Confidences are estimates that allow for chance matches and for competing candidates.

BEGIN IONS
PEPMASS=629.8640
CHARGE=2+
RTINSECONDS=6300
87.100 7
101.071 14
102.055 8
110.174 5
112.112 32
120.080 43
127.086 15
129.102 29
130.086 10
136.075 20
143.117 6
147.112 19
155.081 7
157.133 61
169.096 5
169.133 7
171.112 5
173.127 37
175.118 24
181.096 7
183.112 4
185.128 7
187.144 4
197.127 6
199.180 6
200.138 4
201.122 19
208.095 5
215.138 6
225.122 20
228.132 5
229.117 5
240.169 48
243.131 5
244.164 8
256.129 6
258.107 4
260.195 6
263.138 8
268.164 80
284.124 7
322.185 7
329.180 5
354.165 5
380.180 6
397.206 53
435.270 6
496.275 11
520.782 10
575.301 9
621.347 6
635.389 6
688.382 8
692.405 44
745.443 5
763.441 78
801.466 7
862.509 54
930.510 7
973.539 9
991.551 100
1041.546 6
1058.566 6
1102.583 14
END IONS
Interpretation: (+26)-IQEVAGSLIFR
Conf.: fairly confident, 85%
Modifications: an acetaldehyde adduct on the N-terminus; Matched intensity: 68%; Backbone bonds with an ion: 8 of 10; Taxon: Homo sapiens; Neutral mass: 1257.713 Da; Stretches of unproven order: I1-Q2, S7-L8
Ion assignments: [(991.551, "y9"), (268.164, "b2"), (763.441, "y7"), (862.509, "y8"), (397.206, "b3"), (240.169, "a2"), (692.405, "y6"), (120.080, "imm(F)"), (173.127, "SL-CO internal"), (112.112, "a1"), (175.118, "y1"), (201.122, "SL internal"), (1102.583, "y10-NH3"), (101.071, "imm(Q)"), (496.275, "b4"), (973.539, "y9-H2O"), (102.055, "imm(E)"), (322.185, "y2"), (621.347, "prec-NH3++"), (635.389, "y5"), (380.180, "b3-NH3"), (435.270, "y3"), (143.117, "VA-CO internal"), (228.132, "VAG internal"), (229.117, "EV internal"), (329.180, "AGSL internal"), (171.112, "VA internal"), (183.112, "SL-H2O internal"), (258.107, "QE internal")]

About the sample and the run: This sample is of Homo sapiens origin. Recorded for this sample: material: dental calculus (archaeological). Digestion protease: trypsin. Instrument: Q Exactive Plus; fragmentation: HCD.